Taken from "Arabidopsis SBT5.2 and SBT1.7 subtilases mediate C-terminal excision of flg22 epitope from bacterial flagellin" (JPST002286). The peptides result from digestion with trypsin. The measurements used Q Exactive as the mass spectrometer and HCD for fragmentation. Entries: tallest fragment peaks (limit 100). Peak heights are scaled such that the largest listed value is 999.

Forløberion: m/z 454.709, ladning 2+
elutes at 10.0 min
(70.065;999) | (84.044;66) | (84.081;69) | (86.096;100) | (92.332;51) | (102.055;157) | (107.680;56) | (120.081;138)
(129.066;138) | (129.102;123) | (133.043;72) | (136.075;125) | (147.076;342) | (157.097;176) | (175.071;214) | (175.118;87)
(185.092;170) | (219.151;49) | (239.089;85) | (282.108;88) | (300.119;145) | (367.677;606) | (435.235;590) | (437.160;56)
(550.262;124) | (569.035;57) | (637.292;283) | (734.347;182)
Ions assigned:
ion	m/z
y1 +R	175.12
y3 +PY	435.24
y4 +D	550.26
y5 +S	637.29
y6 +P	734.35
y6(2+)	367.68
b2 +SS	175.07
a2	147.08
internal-SP-CO	157.10
internal-SP	185.09
internal-PSD-H2O	282.11
internal-PSD	300.12
immonium P	70.07
immonium Y	136.08
Match: SSPSDPYR 99%
Mods: none; Calculated mass: 907.4036 Da; Explained intensity: 77%; Residues the ladder does not order: P6-Y7